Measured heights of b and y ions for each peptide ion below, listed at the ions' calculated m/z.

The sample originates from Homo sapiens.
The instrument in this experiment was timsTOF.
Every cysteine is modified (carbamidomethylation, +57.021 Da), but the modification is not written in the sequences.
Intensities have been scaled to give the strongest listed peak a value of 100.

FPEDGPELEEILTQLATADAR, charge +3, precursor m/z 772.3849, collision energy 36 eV
604.305;100 y6
772.420;81 y14^2
423.227;68 y8^2
717.389;61 y7
1014.441;54 b9
1172.663;48 y11
885.399;44 b8
361.183;38 y3
946.495;36 y9
845.448;36 y8
374.171;34 b3
246.156;33 y2
473.751;33 y9^2
1369.652;29 b12
432.220;28 y4
1256.568;27 b11
1059.579;25 y10
772.315;23 b7
1301.706;22 y12
1470.700;22 b13
533.268;19 y5
1143.484;17 b10

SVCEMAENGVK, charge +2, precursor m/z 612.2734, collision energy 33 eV
617.325;100 y6
748.366;71 y7
347.138;52 b3
1037.439;48 y9
417.246;46 y4
877.408;39 y8
303.203;25 y3
607.221;21 b5
978.366;14 b9
546.288;13 y5
1136.507;11 y10
476.181;10 b4

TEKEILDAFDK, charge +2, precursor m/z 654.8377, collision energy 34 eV
480.245;100 y4
708.356;87 y6
409.208;78 y3
950.483;78 y8
900.467;68 b8
821.440;63 y7
1162.563;56 b10
1078.578;52 y9
1047.536;44 b9
488.235;37 b4
595.272;30 y5
601.319;30 b5

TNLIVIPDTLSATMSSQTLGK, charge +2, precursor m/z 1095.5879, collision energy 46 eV
541.334;100 b5
654.419;69 b6
442.266;52 b4
418.266;43 y4
952.477;38 y9
851.429;35 y8
329.182;33 b3
216.098;29 b2
751.471;29 b7
1536.757;28 y15
1080.630;27 b10
1110.546;24 y11
633.357;21 y6
720.389;21 y7
1649.841;15 y16
967.546;14 b9
1023.514;14 y10

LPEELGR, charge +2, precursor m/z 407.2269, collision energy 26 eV
474.267;100 y4
603.310;78 y5
700.362;52 y6
232.140;27 y2
345.224;22 y3
469.229;19 b4

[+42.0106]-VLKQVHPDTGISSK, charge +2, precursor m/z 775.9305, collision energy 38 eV
747.451;100 b6
804.410;64 y8
1168.596;57 y11
491.282;57 y5
511.324;42 b4
383.265;41 b3
434.261;35 y4
610.392;29 b5
1404.748;28 b13
1230.684;27 b11
321.177;25 y3
592.330;23 y6
1040.537;23 y10
844.504;22 b7
959.531;17 b8
1117.600;16 b10
941.469;15 y9
1317.716;13 b12

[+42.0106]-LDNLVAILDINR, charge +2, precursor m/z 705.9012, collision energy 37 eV
814.478;100 y7
385.172;97 b3
913.547;65 y8
630.357;53 y5
517.273;52 y4
402.246;45 y3
271.129;44 b2
597.324;42 b5
1026.631;41 y9
498.256;40 b4
743.441;35 y6
668.361;34 b6
781.445;30 b7
1140.674;19 y10

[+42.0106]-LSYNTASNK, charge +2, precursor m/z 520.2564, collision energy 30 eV
634.315;100 y6
520.273;97 y5
348.188;93 y3
884.411;74 y8
243.134;70 b2
779.357;49 b7
692.325;43 b6
520.240;40 b4
406.197;39 b3
893.400;39 b8
797.379;35 y7
621.288;32 b5
419.225;26 y4